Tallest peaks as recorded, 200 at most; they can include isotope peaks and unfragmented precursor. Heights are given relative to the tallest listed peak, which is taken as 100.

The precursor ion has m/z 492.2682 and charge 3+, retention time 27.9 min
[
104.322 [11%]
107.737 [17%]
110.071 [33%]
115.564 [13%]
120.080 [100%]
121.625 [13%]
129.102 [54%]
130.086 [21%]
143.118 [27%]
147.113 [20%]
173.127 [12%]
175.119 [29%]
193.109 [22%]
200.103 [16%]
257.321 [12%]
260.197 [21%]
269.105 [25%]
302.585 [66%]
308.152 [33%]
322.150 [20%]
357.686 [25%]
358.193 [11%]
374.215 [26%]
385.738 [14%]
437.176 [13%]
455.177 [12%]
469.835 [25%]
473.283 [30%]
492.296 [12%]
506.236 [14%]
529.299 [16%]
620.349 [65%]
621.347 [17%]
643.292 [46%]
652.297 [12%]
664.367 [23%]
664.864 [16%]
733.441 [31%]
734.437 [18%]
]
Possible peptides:
  FSDRHVLFVAQR (0.99)
Precursor error: -0.9 ppm; Matched intensity: 47%; Bond coverage: 8 of 11; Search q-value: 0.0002; Protein match: 40S ribosomal protein S7 (ASPBRDRAFT_38579, A0A1L9UWV4); Residues: 89-100; Organism: Aspergillus brasiliensis; Measured neutral mass: 1473.783 Da; Order not shown by the fragments: S2-R4, A10-Q11
Peak labels: [(175.119, "y1"), (374.215, "y3"), (473.283, "y4"), (620.349, "y5"), (733.441, "y6"), (664.367, "y11^2"), (506.236, "b4"), (643.292, "b5"), (322.150, "b5^2"), (200.103, "internal AQ"), (110.071, "imm H"), (120.080, "imm F"), (621.347, "y5 iso1"), (664.864, "y11^2 iso1")]

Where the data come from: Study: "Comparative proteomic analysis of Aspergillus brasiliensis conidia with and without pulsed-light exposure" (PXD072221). Species sampled: Aspergillus brasiliensis CBS 101740. Conditions of this sample: strain: CBS 101740; material: conidia; treatment: untreated control; dose: 0 J/cm2. Digestion was done with trypsin. Data were collected on Q Exactive HF.